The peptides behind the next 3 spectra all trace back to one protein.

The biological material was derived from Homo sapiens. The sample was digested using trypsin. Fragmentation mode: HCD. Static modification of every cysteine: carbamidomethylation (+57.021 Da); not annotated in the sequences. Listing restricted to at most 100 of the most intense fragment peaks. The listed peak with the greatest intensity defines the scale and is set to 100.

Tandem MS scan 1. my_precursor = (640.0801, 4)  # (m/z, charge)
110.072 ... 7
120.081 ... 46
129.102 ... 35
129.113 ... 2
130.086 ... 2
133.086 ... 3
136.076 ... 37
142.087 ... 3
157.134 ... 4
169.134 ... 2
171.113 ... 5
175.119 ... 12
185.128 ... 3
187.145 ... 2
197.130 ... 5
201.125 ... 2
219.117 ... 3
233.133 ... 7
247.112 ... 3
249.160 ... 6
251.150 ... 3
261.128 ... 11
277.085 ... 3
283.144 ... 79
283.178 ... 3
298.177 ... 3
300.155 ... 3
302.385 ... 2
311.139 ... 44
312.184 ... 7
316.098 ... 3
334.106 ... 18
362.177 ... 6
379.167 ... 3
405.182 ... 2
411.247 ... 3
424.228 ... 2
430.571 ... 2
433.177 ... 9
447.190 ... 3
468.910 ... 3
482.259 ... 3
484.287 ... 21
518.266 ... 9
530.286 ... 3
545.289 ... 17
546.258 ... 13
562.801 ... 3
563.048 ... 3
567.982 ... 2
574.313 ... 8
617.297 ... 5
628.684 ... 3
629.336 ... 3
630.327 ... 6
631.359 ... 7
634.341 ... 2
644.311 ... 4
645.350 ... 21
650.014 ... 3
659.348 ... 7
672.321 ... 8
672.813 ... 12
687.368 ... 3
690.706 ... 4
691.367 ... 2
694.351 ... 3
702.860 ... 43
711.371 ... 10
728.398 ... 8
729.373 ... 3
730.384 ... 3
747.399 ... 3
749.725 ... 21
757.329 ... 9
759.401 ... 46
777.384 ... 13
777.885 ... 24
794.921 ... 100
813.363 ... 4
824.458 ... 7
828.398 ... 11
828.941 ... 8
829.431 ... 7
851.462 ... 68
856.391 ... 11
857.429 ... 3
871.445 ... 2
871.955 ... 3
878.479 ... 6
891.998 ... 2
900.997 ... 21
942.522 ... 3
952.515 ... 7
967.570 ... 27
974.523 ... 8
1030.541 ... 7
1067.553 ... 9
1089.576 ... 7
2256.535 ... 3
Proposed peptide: FYIGEM[Oxidation]VLAIDSIHQLHYVHR [confident, 99%]
What each peak is:
| m/z | ion |
|---|---|
| 110.072 | imm H |
| 120.081 | imm F |
| 129.113 | imm R |
| 136.076 | imm Y |
| 157.134 | int. LA-CO |
| 171.113 | int. IG |
| 175.119 | y1 |
| 185.128 | int. LA |
| 201.125 | int. SI |
| 219.117 | int. M[Oxidation]V-CO |
| 247.112 | int. M[Oxidation]V |
| 251.150 | int. IH |
| 277.085 | int. EM[Oxidation] |
| 283.144 | a2 |
| 300.155 | int. IGE |
| 311.139 | b2 |
| 316.098 | int. GEM[Oxidation]-H2O |
| 334.106 | int. GEM[Oxidation] |
| 411.247 | y3 |
| 424.228 | b3 |
| 430.571 | y10^3 |
| 433.177 | int. GEM[Oxidation]V |
| 447.190 | int. IGEM[Oxidation] |
| 468.910 | y11^3 |
| 530.286 | y13^3 |
| 545.289 | y8^2 |
| 567.982 | y14^3 |
| 574.313 | y4 |
| 645.350 | y10^2 |
| 650.014 | y16^3 |
| 694.351 | y5-NH3 |
| 702.860 | y11^2 |
| 711.371 | y5 |
| 749.725 | y19^3 |
| 757.329 | b6 |
| 759.401 | y12^2 |
| 794.921 | y13^2 |
| 824.458 | y6 |
| 828.398 | a7 |
| 851.462 | y14^2 |
| 856.391 | b7 |
| 891.998 | y15-H2O^2 |
| 900.997 | y15^2 |
| 942.522 | y16-CH4SO^2 |
| 952.515 | y7 |
| 974.523 | y16^2 |
| 1030.541 | y17-NH3^2 |
| 1067.553 | y18^2 |
| 1089.576 | y8 |

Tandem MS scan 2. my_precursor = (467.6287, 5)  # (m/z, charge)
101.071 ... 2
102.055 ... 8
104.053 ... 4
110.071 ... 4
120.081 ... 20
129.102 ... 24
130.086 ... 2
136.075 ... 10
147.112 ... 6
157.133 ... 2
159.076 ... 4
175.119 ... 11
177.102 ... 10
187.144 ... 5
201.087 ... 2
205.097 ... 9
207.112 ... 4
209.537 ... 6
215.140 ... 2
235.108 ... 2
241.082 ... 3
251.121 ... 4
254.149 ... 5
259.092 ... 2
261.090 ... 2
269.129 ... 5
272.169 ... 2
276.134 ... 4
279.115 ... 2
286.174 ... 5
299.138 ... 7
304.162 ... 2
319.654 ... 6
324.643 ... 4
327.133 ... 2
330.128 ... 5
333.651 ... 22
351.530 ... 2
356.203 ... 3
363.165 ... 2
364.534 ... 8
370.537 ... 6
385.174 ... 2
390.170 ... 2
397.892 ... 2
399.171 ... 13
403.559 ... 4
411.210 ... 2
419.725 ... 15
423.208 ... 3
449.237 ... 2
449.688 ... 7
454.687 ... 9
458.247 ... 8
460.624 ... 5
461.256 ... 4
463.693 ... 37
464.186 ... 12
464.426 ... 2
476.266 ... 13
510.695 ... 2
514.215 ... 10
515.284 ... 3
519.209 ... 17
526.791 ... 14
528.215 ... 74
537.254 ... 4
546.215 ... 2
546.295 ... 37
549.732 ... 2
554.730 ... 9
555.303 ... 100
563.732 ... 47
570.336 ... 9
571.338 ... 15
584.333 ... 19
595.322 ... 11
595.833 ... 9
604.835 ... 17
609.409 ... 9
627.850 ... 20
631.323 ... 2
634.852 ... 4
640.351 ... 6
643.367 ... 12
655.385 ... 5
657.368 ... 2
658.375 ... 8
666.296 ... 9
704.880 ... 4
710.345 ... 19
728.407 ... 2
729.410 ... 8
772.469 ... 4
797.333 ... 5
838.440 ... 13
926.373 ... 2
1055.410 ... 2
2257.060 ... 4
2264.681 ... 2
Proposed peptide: ERHNEMEEAVGTIKDKYER [confident, 99%]
What each peak is:
| m/z | ion |
|---|---|
| 102.055 | a1 |
| 104.053 | imm M |
| 110.071 | imm H |
| 136.075 | imm Y |
| 159.076 | int. GT |
| 175.119 | y1 |
| 187.144 | int. TI-CO |
| 201.087 | int. EA |
| 215.140 | int. TI |
| 241.082 | int. EE-H2O |
| 259.092 | int. EE |
| 261.090 | int. EM |
| 269.129 | b4^2 |
| 304.162 | y2 |
| 324.643 | b5-H2O^2 |
| 330.128 | int. EEA |
| 333.651 | b5^2 |
| 351.530 | y8^3 |
| 370.537 | y9^3 |
| 390.170 | b6-H2O^2 |
| 399.171 | b6^2 |
| 403.559 | y10^3 |
| 411.210 | y6-NH3^2 |
| 419.725 | y6^2 |
| 423.208 | b3 |
| 454.687 | b7-H2O^2 |
| 463.693 | b7^2 |
| 476.266 | y7^2 |
| 519.209 | b8-H2O^2 |
| 526.791 | y8^2 |
| 528.215 | b8^2 |
| 537.254 | b4 |
| 546.295 | y9-H2O^2 |
| 554.730 | b9-H2O^2 |
| 555.303 | y9^2 |
| 563.732 | b9^2 |
| 595.322 | y4 |
| 595.833 | y10-H2O^2 |
| 604.835 | y10^2 |
| 640.351 | y11^2 |
| 666.296 | b5 |
| 704.880 | y12^2 |
| 710.345 | y5 |
| 797.333 | b6 |
| 838.440 | y6 |
| 926.373 | b7 |
| 1055.410 | b8 |

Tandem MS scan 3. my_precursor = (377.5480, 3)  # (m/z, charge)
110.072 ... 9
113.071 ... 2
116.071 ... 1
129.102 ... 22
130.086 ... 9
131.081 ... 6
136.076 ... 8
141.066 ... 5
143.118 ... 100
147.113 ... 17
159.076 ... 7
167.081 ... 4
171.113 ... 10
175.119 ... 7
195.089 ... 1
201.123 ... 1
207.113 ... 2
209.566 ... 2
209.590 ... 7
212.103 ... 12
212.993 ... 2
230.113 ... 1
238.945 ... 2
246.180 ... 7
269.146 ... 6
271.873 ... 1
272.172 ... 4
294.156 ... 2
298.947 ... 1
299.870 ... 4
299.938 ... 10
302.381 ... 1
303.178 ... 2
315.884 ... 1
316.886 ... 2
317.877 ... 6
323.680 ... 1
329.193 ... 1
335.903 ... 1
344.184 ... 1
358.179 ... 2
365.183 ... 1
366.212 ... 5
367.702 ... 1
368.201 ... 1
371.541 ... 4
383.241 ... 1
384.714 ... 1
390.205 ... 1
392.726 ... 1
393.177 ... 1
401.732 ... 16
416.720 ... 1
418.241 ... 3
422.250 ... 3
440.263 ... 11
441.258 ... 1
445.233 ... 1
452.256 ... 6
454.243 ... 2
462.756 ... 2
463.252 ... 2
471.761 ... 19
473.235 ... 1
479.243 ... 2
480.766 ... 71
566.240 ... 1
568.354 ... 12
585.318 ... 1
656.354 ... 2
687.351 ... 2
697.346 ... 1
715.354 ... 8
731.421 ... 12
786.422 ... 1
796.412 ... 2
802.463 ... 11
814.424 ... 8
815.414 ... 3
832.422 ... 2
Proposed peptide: GIGTAYKGHVK [confident, 99%]
What each peak is:
| m/z | ion |
|---|---|
| 110.072 | imm H |
| 129.102 | y1-H2O |
| 130.086 | y1-NH3 |
| 131.081 | int. GT-CO |
| 136.076 | imm Y |
| 141.066 | int. GT-H2O |
| 143.118 | a2 |
| 147.113 | y1 |
| 159.076 | int. GT |
| 171.113 | b2 |
| 195.089 | int. GH |
| 212.103 | int. GTA-H2O |
| 230.113 | int. GTA |
| 246.180 | y2 |
| 294.156 | int. GHV |
| 366.212 | y6^2 |
| 371.541 | precursor-H2O^3 |
| 383.241 | y3 |
| 393.177 | int. GTAY |
| 401.732 | y7^2 |
| 422.250 | y4-H2O |
| 440.263 | y4 |
| 452.256 | y8^2 |
| 471.761 | y9-H2O^2 |
| 480.766 | y9^2 |
| 568.354 | y5 |
| 731.421 | y6 |
| 802.463 | y7 |

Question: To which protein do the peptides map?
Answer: Serine/threonine-protein kinase MRCK beta (CDC42BPB, Q9Y5S2).